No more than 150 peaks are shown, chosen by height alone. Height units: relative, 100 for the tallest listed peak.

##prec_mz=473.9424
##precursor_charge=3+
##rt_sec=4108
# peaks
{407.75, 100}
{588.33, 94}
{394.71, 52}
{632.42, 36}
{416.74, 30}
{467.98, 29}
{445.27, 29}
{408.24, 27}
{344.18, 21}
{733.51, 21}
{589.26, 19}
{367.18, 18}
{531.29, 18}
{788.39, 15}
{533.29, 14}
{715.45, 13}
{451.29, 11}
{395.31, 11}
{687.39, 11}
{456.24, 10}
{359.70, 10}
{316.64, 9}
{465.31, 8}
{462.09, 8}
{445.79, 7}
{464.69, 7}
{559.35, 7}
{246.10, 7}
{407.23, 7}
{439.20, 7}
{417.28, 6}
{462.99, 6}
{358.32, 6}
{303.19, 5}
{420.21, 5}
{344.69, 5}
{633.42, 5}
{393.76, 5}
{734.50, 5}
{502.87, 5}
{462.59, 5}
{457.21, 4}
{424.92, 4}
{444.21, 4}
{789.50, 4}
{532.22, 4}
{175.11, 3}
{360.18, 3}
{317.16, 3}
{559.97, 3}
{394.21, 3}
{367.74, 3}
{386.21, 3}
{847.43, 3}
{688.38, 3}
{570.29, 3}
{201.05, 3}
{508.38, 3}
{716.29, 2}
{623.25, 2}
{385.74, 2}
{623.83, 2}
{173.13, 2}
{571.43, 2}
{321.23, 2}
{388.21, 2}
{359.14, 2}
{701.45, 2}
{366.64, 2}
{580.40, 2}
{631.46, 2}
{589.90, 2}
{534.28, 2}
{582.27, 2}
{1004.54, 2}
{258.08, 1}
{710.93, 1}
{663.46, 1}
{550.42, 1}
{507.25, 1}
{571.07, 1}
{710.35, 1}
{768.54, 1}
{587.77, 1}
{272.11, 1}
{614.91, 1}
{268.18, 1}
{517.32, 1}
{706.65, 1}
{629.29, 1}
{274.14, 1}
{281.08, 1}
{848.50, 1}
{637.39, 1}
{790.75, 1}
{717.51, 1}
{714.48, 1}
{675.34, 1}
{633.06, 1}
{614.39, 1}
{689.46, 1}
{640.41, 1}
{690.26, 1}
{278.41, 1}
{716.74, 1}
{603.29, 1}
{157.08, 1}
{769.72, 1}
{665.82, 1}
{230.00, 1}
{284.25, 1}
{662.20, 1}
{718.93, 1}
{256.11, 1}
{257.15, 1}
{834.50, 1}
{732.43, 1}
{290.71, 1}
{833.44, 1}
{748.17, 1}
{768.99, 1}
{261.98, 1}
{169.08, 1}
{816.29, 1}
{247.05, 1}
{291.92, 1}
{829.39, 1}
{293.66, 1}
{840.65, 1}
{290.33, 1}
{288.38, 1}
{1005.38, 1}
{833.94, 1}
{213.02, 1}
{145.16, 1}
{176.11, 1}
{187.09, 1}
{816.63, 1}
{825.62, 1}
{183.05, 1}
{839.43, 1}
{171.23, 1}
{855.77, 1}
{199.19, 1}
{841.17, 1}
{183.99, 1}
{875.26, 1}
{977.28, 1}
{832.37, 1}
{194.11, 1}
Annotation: y1 +R at 175.11, y2 +Q at 303.19, y4 +DL at 531.29, y5 +G at 588.33, y6 +V at 687.39, y6++ at 344.18, y7 +T at 788.39, y7++ at 394.71, y8++ +V at 444.21, b1 +[TMTpro]-D at 420.21, b2 +L at 533.29, b3 +V at 632.42, b4 +T at 733.51, b5++ +V at 416.74, b6++ +G at 445.27, b7++ +D at 502.87, b8++ +L at 559.35, y5-H2O at 570.29, b4-H2O at 715.45, b5-H2O++ at 407.75, precursor-H2O+++ at 467.98, y4 isotope at 532.22, b2 isotope at 534.28, y5 isotope at 589.26, y6 isotope at 688.38, b4-H2O isotope at 716.29, b4 isotope at 734.50, y7 isotope at 789.50
Best hit: [TMTpro]-DLVTVGDLQR
Confidence: almost certain, 99%
Alternative assignments: none found
Modified residues: a TMTpro tag on the N-terminus
Chemical formula: C55[13C]7H107N15[15N]2O20
Intensity explained: 65%
Protein match: Carrier domain-containing protein (KY5_4560c, A0A291QDB8)
Residues: 65-74
Taxon: Streptomyces formicae
Order not shown by the fragments: none

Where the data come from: The sample was obtained from Streptomyces formicae. Conditions of this sample: material: whole-cell biomass; medium: SFM agar; time: 5 days growth. Protease for the digest: trypsin. Fragment spectra were generated by CID and measured on Orbitrap Eclipse. Fragment masses are of low resolution, good to about 0.5 m/z.